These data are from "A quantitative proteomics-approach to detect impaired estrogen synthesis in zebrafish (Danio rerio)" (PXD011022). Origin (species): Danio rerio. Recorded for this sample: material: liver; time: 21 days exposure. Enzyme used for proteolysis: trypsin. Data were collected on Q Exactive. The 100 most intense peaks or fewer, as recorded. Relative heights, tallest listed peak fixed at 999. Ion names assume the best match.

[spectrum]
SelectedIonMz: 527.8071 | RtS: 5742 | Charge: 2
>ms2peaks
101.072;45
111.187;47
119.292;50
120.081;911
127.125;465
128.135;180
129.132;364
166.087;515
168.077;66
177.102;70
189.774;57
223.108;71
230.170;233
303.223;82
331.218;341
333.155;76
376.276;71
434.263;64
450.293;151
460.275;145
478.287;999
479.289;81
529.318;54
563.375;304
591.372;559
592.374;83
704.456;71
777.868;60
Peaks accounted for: b_2 478.287, F immonium 120.081, b_3 591.372, y_1 166.087, tag reporter 127.125, tag reporter 129.132, b_1 331.218, a_3 563.375, intact tag 230.170, tag reporter 128.135, a_2 450.293, b_2-H2O 460.275, b_3 13C 592.374, a_1 303.223, b_2 13C 479.289, y_3-H2O 333.155, b_4 704.456, y_2 223.108, Q immonium 101.072
Candidates, best first: {"(tmt)-TFIIQGF": "99%"}
Chemical formula: C49[13C]4H80N9[15N]O12
Theoretical neutral mass: 1053.6062 Da
Precursor error: -6.2 ppm
Bond coverage: 6 of 6
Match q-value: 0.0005
Protein: glutamate dehydrogenase [NAD(P)(+)] (glud1b, Q6P3L9)
Location: 287-293
Taxon: Danio rerio
Cleavage: one end was not made by the enzyme